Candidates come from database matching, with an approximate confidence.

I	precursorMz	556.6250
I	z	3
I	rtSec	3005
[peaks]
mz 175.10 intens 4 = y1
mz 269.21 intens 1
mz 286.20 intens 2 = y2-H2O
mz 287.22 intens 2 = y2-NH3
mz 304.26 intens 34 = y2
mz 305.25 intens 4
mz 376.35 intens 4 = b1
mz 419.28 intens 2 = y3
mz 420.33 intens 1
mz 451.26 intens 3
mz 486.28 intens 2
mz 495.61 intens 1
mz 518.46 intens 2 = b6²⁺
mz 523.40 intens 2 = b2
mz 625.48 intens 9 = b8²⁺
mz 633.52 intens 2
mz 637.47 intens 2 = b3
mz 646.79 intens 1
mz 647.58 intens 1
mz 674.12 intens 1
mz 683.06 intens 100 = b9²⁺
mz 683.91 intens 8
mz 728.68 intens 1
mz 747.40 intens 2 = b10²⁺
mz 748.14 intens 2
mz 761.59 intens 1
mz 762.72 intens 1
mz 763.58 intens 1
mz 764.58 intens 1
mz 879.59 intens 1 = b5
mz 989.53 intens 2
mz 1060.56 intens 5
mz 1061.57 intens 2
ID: [+304.2054]-AFNIERVDDER 0.99
Mods: an iTRAQ 8-plex tag on the N-terminus; Chemical formula: C64[13C]7H114N21[15N]O24; Monoisotopic mass: 1666.8582 Da; Share of listed intensity explained: 80%; Backbone bonds with an ion: 8 of 10; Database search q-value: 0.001; Protein: NAD kinase 2, mitochondrial (Nadk2, Q1HCL7); Position in protein: 234-244; Observed mass: 1666.853 Da; Stretches of unproven order: I4-E5, V7-D8

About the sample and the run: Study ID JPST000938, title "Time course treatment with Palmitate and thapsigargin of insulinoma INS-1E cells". Organism(s): Rattus rattus. Rat INS-1E insulinoma cells were treated with palmitate or thapsigargin over a time course (0, 4, 16, 24 h) in biological duplicate, each set labelled with iTRAQ 8-plex. The study maps the beta-cell proteome response to lipotoxicity and ER stress. Experimental condition: material: INS-1E insulinoma cells; strain: INS-1E. The sample was digested using trypsin. Fragment spectra were generated by CID and measured on LTQ Orbitrap Velos. Fragment m/z values are accurate only to about 0.5.